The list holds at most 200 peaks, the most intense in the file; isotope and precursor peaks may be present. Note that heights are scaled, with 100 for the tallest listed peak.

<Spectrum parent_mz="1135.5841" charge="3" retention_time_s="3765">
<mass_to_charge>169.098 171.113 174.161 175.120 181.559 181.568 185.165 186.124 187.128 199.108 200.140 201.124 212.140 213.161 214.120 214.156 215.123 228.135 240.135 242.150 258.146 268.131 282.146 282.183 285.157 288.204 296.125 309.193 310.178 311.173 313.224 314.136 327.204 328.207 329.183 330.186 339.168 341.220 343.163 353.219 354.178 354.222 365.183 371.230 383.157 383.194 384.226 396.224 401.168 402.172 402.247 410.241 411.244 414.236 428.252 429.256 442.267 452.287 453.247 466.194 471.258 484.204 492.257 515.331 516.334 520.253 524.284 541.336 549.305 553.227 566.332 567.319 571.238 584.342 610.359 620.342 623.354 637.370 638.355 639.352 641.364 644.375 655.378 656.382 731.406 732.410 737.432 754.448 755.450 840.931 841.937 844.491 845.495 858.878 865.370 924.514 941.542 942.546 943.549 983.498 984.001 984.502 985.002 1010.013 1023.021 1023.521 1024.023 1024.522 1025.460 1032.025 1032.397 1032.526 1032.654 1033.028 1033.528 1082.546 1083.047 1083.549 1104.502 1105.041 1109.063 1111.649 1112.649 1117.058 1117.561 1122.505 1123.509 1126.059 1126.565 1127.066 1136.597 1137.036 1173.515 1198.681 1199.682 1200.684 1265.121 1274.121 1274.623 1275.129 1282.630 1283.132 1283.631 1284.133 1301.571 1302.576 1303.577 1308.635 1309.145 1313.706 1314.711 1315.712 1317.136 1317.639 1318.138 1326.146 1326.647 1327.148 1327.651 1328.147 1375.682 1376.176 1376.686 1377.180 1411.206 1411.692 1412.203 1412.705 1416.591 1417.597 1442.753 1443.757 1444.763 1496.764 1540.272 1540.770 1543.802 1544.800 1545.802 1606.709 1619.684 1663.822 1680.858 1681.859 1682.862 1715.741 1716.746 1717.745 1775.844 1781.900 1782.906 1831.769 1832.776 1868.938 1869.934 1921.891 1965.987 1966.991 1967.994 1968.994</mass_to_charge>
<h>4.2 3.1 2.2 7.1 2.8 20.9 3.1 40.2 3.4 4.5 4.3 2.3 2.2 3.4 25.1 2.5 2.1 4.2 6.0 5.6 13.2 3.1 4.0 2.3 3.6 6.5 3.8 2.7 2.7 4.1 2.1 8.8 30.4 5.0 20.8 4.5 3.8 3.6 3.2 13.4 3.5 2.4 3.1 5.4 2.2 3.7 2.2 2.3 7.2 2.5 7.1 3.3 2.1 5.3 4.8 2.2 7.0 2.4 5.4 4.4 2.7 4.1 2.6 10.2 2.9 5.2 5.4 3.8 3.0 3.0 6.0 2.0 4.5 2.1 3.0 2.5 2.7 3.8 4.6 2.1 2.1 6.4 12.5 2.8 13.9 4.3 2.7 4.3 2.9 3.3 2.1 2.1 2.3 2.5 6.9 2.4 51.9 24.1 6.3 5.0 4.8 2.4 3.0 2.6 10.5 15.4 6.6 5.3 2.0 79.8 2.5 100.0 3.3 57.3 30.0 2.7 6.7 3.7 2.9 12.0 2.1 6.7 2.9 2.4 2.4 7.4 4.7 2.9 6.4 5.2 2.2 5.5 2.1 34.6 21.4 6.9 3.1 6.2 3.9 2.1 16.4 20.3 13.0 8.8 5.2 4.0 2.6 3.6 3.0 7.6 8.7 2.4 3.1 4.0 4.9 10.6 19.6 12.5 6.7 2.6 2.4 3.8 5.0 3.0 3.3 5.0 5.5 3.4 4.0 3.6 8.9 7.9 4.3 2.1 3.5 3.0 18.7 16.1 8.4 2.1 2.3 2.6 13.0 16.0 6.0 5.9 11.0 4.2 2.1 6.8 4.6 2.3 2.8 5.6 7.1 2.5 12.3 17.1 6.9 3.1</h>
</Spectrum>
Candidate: NVLSK[Acetyl]AVSPTDSTPPSTHTEDSK[Acetyl]PISEINLR (very likely)
Modifications: acetylation on K5 and acetylation on K23
Formula: C145H238N40O54
Theoretical neutral mass: 3403.7107 Da
Precursor error: +5.8 ppm
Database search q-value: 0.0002
Observed mass: 3403.730 Da
Order taken from the database: N1-V2, P9-D11
Fragment assignments:
| m/z | ion |
|---|---|
| 171.113 | internal AV |
| 175.120 | y1 |
| 185.165 | internal VL-28 |
| 186.124 | a2 |
| 187.128 | a2 M+1 |
| 199.108 | internal PT |
| 200.140 | internal IN-28 |
| 201.124 | internal LS |
| 213.161 | internal VL |
| 214.120 | b2 |
| 214.156 | internal K[Acetyl]A-28 |
| 215.123 | b2 M+1 |
| 228.135 | internal IN |
| 240.135 | internal SK[Acetyl]-18 |
| 242.150 | internal K[Acetyl]A |
| 258.146 | internal SK[Acetyl] |
| 282.146 | internal PPS |
| 288.204 | y2 |
| 296.125 | internal PTD-18 |
| 309.193 | b3-18 |
| 310.178 | b3-17 |
| 311.173 | internal SK[Acetyl]A-18 |
| 314.136 | internal PTD |
| 327.204 | b3 |
| 328.207 | b3 M+1 |
| 329.183 | internal SK[Acetyl]A |
| 330.186 | internal SK[Acetyl]A M+1 |
| 341.220 | internal K[Acetyl]AV |
| 353.219 | internal LSK[Acetyl]-18 |
| 354.222 | internal LSK[Acetyl]-18 M+1 |
| 371.230 | internal LSK[Acetyl] |
| 383.194 | internal STPP |
| 396.224 | b4-18 |
| 401.168 | internal SPTD |
| 402.172 | internal SPTD M+1 |
| 402.247 | y3 |
| 414.236 | b4 |
| 428.252 | internal SK[Acetyl]AV |
| 429.256 | internal SK[Acetyl]AV M+1 |
| 442.267 | internal LSK[Acetyl]A |
| 515.331 | y4 |
| 516.334 | y4 M+1 |
| 520.253 | internal PPSTH |
| 566.332 | b5-18 |
| 567.319 | b5-17 |
| 584.342 | b5 |
| 637.370 | b6-18 |
| 638.355 | b6-17 |
| 644.375 | y5 |
| 655.378 | b6 |
| 656.382 | b6 M+1 |
| 731.406 | y6 |
| 732.410 | y6 M+1 |
| 754.448 | b7 |
| 755.450 | b7 M+1 |
| 840.931 | y14(2+) |
| 844.491 | y7 |
| 924.514 | y8-17 |
| 941.542 | y8 |
| 942.546 | y8 M+1 |
| 943.549 | y8 M+2 |
| 983.498 | y17(2+) |
| 984.001 | y17(2+) M+1 |
| 984.502 | y17(2+) M+2 |
| 985.002 | y17(2+) M+3 |
| 1023.021 | y18-18(2+) |
| 1023.521 | y18-17(2+) |
| 1024.023 | y18-17(2+) M+1 |
| 1024.522 | y18-17(2+) M+2 |
| 1032.025 | y18(2+) |
| 1032.526 | y18(2+) M+1 |
| 1033.028 | y18(2+) M+2 |
| 1033.528 | y18(2+) M+3 |
| 1082.546 | y19(2+) |
| 1083.047 | y19(2+) M+1 |
| 1083.549 | y19(2+) M+2 |
| 1111.649 | y9 |
| 1112.649 | y9 M+1 |
| 1117.058 | y20-18(2+) |
| 1117.561 | y20-18(2+) M+1 |
| 1126.059 | y20(2+) |
| 1126.565 | y20(2+) M+1 |
| 1127.066 | y20(2+) M+2 |
| 1198.681 | y10 |
| 1199.682 | y10 M+1 |
| 1200.684 | y10 M+2 |
| 1274.121 | y23-17(2+) |
| 1274.623 | y23-17(2+) M+1 |
| 1275.129 | y23-17(2+) M+2 |
| 1282.630 | y23(2+) |
| 1283.132 | y23(2+) M+1 |
| 1283.631 | y23(2+) M+2 |
| 1284.133 | y23(2+) M+3 |
| 1313.706 | y11 |
| 1314.711 | y11 M+1 |
| 1315.712 | y11 M+2 |
| 1317.136 | y24-18(2+) |
| 1317.639 | y24-18(2+) M+1 |
| 1318.138 | y24-18(2+) M+2 |
| 1326.146 | y24(2+) |
| 1326.647 | y24(2+) M+1 |
| 1327.148 | y24(2+) M+2 |
| 1327.651 | y24(2+) M+3 |
| 1375.682 | y25(2+) |
| 1376.176 | y25(2+) M+1 |
| 1376.686 | y25(2+) M+2 |
| 1377.180 | y25(2+) M+3 |
| 1411.206 | y26(2+) |
| 1442.753 | y12 |
| 1443.757 | y12 M+1 |
| 1444.763 | y12 M+2 |
| 1543.802 | y13 |
| 1544.800 | y13 M+1 |
| 1545.802 | y13 M+2 |
| 1663.822 | y14-17 |
| 1680.858 | y14 |
| 1681.859 | y14 M+1 |
| 1682.862 | y14 M+2 |
| 1781.900 | y15 |
| 1782.906 | y15 M+1 |
| 1868.938 | y16 |
| 1869.934 | y16 M+1 |
| 1965.987 | y17 |
| 1966.991 | y17 M+1 |
| 1967.994 | y17 M+2 |
| 1968.994 | y17 M+3 |

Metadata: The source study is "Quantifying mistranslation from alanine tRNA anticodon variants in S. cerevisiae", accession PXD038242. Sample source (organism): Saccharomyces cerevisiae. Bead-beating lysis, reduction/alkylation, LysC digestion (or Sulfo-NHS acetylation plus trypsin for Lys variants), C18 stage-tip desalting; C18 nanoLC 95-min gradient, Orbitrap Eclipse data-dependent HCD MS/MS. The sample: material: cells; medium: medium lacking leucine and uracil. Cleavage enzyme: trypsin. The instrument in this experiment was Orbitrap Eclipse; ions were fragmented by HCD.